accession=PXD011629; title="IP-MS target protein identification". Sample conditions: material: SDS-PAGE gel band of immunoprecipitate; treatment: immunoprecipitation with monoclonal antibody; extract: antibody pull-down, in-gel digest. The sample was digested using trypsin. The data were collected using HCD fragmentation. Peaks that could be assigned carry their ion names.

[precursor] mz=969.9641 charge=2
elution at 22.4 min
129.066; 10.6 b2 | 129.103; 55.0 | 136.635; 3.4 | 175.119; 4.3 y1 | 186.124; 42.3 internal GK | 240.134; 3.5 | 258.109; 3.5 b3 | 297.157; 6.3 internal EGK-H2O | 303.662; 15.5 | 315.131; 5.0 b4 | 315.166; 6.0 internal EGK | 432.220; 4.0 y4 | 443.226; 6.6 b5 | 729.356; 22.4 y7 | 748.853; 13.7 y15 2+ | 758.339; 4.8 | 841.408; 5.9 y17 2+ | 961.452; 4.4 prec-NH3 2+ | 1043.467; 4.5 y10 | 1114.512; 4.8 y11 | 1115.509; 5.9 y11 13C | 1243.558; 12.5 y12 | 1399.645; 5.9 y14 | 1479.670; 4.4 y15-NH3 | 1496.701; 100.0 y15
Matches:
* GAEGKPGVEAGQEPAEAGER: very high, 99%
Molecular formula: C79H127N25O32; Calculated mass: 1937.9079 Da; Explained intensity: 77%; Source protein: Next to BRCA1 gene 1 protein (NBR1, Q14596); Position in protein: 763-782; Order not shown by the fragments: G1-A2, G7-V8, G11-E13, P14-E16, A17-E19